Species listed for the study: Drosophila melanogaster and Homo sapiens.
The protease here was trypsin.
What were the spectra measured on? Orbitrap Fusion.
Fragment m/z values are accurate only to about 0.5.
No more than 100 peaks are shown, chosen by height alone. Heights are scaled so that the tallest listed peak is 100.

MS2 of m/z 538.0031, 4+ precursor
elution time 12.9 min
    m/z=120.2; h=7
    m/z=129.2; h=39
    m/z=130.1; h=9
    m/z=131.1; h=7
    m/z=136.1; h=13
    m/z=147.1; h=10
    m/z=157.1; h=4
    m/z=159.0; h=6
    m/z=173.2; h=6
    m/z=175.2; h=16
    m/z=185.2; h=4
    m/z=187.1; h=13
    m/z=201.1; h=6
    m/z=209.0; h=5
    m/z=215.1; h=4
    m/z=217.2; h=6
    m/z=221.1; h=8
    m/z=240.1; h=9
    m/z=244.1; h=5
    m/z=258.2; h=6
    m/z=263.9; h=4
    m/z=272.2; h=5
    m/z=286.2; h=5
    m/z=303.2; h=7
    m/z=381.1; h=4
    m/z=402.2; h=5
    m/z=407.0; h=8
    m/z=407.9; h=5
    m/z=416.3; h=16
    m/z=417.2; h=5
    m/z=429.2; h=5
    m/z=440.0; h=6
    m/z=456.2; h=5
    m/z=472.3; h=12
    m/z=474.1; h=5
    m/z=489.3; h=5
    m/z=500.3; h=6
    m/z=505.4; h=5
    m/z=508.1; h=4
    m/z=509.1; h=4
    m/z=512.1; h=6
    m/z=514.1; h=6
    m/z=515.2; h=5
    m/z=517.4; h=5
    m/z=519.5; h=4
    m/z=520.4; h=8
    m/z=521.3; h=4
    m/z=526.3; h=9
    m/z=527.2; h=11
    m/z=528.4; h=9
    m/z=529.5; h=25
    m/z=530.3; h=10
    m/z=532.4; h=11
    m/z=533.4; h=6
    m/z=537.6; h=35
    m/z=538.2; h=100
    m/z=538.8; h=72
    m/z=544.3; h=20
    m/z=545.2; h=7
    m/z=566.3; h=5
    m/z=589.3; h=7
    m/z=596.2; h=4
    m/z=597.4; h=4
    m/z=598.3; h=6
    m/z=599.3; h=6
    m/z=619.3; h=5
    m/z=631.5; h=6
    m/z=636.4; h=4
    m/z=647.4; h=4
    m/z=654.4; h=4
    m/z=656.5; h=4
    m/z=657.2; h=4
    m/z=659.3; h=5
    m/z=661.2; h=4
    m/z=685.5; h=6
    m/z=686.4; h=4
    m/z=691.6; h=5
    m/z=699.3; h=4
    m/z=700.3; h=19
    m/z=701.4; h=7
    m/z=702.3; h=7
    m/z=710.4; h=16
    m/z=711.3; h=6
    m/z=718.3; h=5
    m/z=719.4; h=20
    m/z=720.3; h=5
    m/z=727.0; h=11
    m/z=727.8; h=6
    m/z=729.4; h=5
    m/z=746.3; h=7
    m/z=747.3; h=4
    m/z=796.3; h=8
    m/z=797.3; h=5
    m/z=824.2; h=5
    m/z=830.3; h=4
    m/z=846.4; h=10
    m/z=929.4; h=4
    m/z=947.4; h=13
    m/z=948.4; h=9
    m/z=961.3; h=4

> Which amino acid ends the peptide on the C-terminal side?
R = arginine.

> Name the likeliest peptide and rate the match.
- EKYEEYSQHQDPAQLQR, firm, 99%

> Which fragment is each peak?
immonium Y 136.1
y1 175.2
b2-H2O 240.1
b2 258.2
y2 303.2
y3 416.3
y3 isotope 417.2
b8^2 529.5
y4 544.3
y4 isotope 545.2
y11^2 654.4
b11-H2O^2 710.4
b11^2 719.4
b7 929.4

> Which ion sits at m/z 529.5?
That peak, m/z 529.5, is b8^2: the first 8 residues (EKYEEYSQ), charge 2+.